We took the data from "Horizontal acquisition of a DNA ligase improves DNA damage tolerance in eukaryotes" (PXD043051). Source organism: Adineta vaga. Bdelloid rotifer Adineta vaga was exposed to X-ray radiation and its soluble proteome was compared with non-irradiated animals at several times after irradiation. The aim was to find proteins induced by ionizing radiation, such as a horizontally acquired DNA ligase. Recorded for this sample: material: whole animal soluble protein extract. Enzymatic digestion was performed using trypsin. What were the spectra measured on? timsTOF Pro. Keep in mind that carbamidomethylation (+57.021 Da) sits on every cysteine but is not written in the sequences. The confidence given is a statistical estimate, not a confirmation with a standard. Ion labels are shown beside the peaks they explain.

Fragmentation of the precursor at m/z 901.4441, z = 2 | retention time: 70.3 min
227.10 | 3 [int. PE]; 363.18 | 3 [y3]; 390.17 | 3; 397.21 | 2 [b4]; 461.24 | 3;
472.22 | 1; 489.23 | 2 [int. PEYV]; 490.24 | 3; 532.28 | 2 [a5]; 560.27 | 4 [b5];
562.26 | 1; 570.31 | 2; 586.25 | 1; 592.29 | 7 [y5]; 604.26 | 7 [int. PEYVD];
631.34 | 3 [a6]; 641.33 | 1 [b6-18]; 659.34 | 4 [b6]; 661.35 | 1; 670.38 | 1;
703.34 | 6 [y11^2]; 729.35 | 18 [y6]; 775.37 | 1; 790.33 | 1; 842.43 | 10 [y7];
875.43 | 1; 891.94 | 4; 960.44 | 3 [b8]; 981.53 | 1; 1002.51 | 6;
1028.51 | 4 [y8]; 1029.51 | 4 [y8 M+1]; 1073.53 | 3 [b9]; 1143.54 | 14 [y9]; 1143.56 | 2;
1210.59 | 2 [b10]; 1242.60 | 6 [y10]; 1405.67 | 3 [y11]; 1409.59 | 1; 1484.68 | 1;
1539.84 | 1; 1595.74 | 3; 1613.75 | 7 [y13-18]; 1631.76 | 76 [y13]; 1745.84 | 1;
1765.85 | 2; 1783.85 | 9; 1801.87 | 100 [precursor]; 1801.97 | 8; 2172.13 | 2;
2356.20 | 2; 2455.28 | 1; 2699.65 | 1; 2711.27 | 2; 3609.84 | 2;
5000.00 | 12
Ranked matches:
#1 GLPEYVDWLHTQGMR, 99%
Mods: none
Elemental formula: C81H120N22O23S
Error: +6.6 ppm
Matched intensity: 78%
Bonds covered: 9 of 14
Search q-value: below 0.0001